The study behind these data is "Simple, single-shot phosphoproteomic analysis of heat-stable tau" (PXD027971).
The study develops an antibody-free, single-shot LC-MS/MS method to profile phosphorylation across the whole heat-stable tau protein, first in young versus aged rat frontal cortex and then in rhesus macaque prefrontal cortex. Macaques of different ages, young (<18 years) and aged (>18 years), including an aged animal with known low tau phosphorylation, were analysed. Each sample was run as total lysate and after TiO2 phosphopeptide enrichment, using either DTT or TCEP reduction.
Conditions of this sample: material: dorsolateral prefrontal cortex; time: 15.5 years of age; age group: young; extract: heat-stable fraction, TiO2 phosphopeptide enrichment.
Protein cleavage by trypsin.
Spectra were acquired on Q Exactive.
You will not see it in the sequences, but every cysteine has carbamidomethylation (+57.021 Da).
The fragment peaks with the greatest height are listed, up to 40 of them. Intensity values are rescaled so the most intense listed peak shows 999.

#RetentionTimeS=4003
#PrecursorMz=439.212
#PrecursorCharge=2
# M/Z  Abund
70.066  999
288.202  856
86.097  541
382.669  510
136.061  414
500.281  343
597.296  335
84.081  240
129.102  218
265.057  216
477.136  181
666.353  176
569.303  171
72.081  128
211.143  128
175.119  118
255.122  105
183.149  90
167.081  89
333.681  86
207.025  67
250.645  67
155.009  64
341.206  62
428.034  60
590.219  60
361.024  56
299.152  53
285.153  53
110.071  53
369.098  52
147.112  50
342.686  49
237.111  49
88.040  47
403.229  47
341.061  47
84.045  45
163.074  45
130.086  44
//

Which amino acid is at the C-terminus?
R, that is, arginine.

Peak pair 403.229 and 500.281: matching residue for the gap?
Delta = 97.052; match: proline (P) (residue mass 97.053).

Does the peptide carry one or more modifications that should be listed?
Yes. Modification list: phosphorylation on S3.

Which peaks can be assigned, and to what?
70.066 -> immonium P, 86.097 -> immonium L/I, 88.040 -> immonium D, 175.119 -> y1+, 183.149 -> a2+, 211.143 -> b2+, 250.645 -> y4++, 265.057 -> internal PS(ph), 285.153 -> y5-H3PO4++, 288.202 -> y2+, 333.681 -> y6-H3PO4++, 382.669 -> y6++, 403.229 -> y3+, 477.136 -> internal PS(ph)PD, 500.281 -> y4+, 569.303 -> y5-H3PO4+, 590.219 -> b5+, 666.353 -> y6-H3PO4+

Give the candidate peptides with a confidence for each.
LPS(ph)PDIR
Posterior probability: 0.99
Could also be: none in contention

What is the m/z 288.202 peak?
For m/z 288.202, the assignment is y2+: the last 2 residues (IR), charge 1+.

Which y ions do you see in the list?
y1, y2, y3, y4 and y6.